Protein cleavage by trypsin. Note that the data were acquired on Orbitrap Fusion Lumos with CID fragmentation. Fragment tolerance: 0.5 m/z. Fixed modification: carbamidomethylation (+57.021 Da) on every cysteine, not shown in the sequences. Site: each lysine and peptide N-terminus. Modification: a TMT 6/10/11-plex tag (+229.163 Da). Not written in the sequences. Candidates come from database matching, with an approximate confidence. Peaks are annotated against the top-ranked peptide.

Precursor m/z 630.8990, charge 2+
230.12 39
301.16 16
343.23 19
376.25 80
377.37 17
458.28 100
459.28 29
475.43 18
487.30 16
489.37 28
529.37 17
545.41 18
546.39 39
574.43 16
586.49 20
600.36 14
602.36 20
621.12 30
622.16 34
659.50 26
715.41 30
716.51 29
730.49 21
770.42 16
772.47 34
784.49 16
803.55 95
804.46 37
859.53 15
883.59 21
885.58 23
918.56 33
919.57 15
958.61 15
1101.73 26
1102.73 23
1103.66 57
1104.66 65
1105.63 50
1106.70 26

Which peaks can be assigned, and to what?
343.23: b1, 376.25: y1, 377.37: y1+i, 458.28: b2, 459.28: b2+i, 489.37: y2, 529.37: y3-17, 545.41: b3, 546.39: y3, 602.36: b4, 622.16: precursor-18^2, 659.50: y4, 715.41: b5, 716.51: y5, 772.47: b6, 803.55: y6, 804.46: y6+i, 885.58: b7, 918.56: y7, 919.57: y7+i

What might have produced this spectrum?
{"LDSGIGIK": "99%"}

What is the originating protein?
Isocitrate dehydrogenase [NADP] (Synpcc7942_1719, Q31MH0), residues 197 to 204 (other genes whose proteins hold it: 1).

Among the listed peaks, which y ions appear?
y1, y2, y3, y4, y5, y6 and y7.

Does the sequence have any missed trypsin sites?
No site was missed.